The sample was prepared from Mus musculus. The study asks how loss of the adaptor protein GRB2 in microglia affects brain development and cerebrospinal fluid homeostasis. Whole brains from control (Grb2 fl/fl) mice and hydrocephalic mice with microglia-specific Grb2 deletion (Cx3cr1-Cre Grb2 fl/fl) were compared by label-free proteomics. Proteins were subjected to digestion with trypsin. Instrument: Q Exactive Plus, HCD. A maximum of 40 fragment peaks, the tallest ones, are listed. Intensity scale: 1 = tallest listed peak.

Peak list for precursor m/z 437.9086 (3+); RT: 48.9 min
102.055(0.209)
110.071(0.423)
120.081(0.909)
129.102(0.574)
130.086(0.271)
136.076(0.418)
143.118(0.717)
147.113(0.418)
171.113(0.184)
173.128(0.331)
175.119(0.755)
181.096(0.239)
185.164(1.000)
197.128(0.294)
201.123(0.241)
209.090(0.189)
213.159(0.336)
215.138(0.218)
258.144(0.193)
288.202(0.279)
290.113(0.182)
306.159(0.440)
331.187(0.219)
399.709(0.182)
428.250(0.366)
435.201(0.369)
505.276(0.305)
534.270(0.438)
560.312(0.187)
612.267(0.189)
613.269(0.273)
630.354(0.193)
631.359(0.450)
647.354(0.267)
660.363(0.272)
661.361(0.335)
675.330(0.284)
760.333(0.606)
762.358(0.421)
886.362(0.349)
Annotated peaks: 110.071 = immonium H | 129.102 = y1-H2O | 130.086 = y1-NH3 | 143.118 = a2 | 147.113 = y1 | 171.113 = b2 | 258.144 = y2-NH3 | 399.709 = y7^2 | 428.250 = y4-NH3 | 661.361 = y6
Best match: AVLMVHDTVAQK
Confidence: good, 90%
PTMs: none
Calculated mass: 1310.7017 Da
Error: +1.8 ppm
Matched intensity: 25%
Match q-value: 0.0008
Source protein: MAGUK p55 subfamily member 3 (Mpp3, O88910)
Position in protein: 102-113
Species: Mus musculus
Measured neutral mass: 1310.704 Da